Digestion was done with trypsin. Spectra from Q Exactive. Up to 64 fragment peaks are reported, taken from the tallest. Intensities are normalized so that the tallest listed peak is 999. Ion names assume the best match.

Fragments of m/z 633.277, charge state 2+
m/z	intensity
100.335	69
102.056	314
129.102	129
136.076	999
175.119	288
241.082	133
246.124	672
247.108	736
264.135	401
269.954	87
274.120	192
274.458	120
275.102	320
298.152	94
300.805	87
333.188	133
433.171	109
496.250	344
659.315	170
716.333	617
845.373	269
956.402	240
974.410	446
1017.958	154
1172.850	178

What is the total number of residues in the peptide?
Residue count: 10.

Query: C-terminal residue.
Arginine [R].

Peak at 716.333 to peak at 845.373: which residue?
Gap: 129.040 | Match: glutamate (E) | Residue mass: 129.043

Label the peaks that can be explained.
y1 +R at 175.119 | y3 +SA at 333.188 | y4 +Y at 496.250 | y5 +Y at 659.315 | y6 +G at 716.333 | y7 +E at 845.373 | y8 +E at 974.410 | y8-H2O at 956.402 | b2-H2O at 274.120 | b2-NH3 at 275.102 | a2 at 264.135 | immonium E at 102.056 | immonium Y at 136.076

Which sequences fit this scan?
QYEEGYYSAR
Assignment confidence: very strong